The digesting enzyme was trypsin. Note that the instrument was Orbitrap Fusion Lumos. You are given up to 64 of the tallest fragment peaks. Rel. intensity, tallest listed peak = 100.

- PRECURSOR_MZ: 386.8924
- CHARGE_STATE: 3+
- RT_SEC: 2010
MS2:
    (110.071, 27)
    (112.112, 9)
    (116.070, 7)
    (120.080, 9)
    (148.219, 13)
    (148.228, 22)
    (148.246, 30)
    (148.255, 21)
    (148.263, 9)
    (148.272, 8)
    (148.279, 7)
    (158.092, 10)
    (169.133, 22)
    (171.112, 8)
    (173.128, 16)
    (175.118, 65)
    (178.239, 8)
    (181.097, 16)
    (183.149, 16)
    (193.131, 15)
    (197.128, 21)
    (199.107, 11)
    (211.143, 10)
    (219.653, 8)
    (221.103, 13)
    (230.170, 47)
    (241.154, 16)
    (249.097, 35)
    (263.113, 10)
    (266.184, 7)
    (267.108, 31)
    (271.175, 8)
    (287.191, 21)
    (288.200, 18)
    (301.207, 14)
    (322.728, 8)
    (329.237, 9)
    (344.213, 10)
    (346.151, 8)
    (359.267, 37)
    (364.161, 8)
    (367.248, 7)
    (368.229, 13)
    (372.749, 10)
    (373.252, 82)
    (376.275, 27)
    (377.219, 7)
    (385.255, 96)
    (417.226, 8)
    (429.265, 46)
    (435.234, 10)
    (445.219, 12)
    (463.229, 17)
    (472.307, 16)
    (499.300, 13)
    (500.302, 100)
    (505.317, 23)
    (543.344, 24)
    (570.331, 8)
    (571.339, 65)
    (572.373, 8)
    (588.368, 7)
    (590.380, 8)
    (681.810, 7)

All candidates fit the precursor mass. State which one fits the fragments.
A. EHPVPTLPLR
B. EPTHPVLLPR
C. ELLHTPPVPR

Answer: A
Matched b and y ions by option: 7 for A, 3 for B and 1 for C.

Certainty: 99%
Identified fragments:
- 175.12: y1 +R
- 288.20: y2 +L
- 385.26: y3 +P
- 193.13: y3 2+
- 267.11: b2 +EH
- 364.16: b3 +P
- 463.23: b4 +V
- 158.09: y1-NH3
- 271.18: y2-NH3
- 368.23: y3-NH3
- 249.10: b2-H2O
- 346.15: b3-H2O
- 445.22: b4-H2O
- 435.23: a4
- 110.07: imm H